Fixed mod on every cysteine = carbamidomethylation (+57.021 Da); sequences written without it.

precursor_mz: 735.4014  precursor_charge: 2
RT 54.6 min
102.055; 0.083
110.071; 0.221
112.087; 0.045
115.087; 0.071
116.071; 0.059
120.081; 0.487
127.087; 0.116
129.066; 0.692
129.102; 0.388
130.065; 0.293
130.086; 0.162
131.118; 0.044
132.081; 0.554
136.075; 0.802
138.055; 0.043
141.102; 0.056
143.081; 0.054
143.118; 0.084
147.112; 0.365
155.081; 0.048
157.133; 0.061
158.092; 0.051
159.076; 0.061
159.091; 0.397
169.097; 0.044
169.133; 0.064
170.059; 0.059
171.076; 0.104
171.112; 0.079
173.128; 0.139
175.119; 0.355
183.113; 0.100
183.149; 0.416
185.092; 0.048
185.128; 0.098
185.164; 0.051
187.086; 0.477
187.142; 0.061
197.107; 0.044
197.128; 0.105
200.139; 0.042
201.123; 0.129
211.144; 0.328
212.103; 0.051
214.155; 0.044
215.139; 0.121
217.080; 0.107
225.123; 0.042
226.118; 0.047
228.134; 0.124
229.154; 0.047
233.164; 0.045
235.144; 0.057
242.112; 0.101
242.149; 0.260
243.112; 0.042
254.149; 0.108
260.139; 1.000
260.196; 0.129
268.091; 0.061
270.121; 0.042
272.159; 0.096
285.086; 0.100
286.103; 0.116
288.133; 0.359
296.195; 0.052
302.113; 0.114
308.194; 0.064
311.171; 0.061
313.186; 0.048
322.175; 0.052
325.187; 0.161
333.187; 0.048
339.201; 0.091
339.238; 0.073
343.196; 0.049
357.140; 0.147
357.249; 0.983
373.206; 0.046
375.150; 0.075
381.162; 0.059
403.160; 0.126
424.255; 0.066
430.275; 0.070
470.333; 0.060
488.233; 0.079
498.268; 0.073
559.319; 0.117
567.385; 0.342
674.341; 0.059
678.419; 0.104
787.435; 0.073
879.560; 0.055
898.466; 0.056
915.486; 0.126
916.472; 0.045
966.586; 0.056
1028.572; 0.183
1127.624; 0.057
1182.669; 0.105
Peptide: TWDTSALQPLPLK
Confidence: confident
Formula: C68H108N16O20
Calculated mass: 1468.7926 Da
Precursor error: -2.9 ppm
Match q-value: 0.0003
Neutral mass: 1468.788 Da
What each peak is:
y1-H2O: 129.102
y1-NH3: 130.086
y1: 147.112
imm(W): 159.091
internal-SAL-H2O: 254.149
a2: 260.139
y2: 260.196
b2-H2O: 270.121
internal-SAL: 272.159
b2: 288.133
internal-PLP: 308.194
internal-ALQ: 313.186
internal-LQP: 339.201
y3-H2O: 339.238
y3: 357.249
internal-TSAL: 373.206
internal-DTSA: 375.150
b3: 403.160
y4: 470.333
y5: 567.385
y6-NH3: 678.419
y8: 879.560
y11: 1182.669

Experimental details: Digestion: trypsin. Precursors were fragmented using HCD.